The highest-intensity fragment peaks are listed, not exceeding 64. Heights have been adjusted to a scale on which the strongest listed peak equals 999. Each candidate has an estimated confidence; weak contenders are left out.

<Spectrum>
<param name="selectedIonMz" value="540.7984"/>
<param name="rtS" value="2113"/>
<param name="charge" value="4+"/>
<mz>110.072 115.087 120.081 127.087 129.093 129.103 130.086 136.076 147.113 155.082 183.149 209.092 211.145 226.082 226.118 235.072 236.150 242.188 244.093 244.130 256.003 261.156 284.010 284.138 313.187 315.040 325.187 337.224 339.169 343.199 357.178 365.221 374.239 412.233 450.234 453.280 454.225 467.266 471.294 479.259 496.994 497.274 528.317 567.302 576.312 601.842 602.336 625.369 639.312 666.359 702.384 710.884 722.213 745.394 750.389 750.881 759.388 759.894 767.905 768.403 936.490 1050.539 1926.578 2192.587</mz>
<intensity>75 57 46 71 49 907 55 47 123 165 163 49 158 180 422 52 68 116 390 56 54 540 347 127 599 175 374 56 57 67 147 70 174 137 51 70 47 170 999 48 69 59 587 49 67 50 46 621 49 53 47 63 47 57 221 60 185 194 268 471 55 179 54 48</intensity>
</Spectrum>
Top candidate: ENLKPWKPRAEANPGPLNK with an M+1 precursor, more likely than not, 75%; ENLKPWKPQVEANPGPLNK with an M+1 precursor, less likely, 15%
Assigned peaks (best match):
ion	m/z
int(PG-CO)	127.087
y1-H2O	129.103
y1-NH3	130.086
y1	147.113
int(PG)	155.082
int(PL-CO)	183.149
int(PL)	211.145
b2-H2O	226.082
y4²⁺	236.150
int(LK)	242.188
b2	244.093
y2-NH3	244.130
y2	261.156
int(PW)	284.138
y6²⁺	313.187
int(PLN)	325.187
b3-H2O	339.169
b3	357.178
int(PGPL)	365.221
y3	374.239
int(KPW)	412.233
y4-H2O	453.280
b4-H2O	467.266
y4	471.294
int(PGPLN)	479.259
b8²⁺	497.274
y5	528.317
b10-H2O²⁺	601.842
b10-NH3²⁺	602.336
y6	625.369
b11-H2O²⁺	666.359
b12-NH3²⁺	702.384
b12²⁺	710.884
b6-H2O	750.389
b13-NH3²⁺	759.388
b13-NH3²⁺ iso1	759.894
b13²⁺	767.905
b6	768.403

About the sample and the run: Sample: Homo sapiens. enzyme=trypsin. The peptide ions were fragmented by HCD.